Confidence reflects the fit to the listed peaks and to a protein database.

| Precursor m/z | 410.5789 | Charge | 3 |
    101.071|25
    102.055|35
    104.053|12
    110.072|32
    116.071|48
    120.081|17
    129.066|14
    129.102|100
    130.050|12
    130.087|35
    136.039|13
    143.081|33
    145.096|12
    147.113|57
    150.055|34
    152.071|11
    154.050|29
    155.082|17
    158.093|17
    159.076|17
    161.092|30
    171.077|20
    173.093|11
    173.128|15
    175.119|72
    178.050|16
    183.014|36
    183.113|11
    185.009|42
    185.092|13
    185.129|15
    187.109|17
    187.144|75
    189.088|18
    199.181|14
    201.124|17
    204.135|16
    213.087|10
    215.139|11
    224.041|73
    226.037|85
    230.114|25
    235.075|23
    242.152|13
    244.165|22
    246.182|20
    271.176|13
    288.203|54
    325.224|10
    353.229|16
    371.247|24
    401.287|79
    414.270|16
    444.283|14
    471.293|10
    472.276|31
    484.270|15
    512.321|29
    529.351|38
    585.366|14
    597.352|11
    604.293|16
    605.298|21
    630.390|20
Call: KIQTETQLLR
Reliability: secure, 99%
Modified residues: none
Theoretical neutral mass: 1228.7139 Da
Explained intensity: 23%
Bond coverage: 6 of 9
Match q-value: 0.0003
Source protein: Homoserine O-acetyltransferase (metAA, P54167)
Protein positions: 47-56
Measured neutral mass: 1228.715 Da
Residues whose order the peaks leave open: K1-T4
Marked peaks:
101.071 imm. Q
102.055 imm. E
158.093 y1-NH3+
175.119 y1+
271.176 y2-NH3+
288.203 y2+
401.287 y3+
471.293 b4+
512.321 y4-NH3+
529.351 y4+
630.390 y5+

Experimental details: The sample material stems from Bacillus subtilis subsp. subtilis str. 168. The sample was digested using trypsin. Instrument of acquisition: Q Exactive.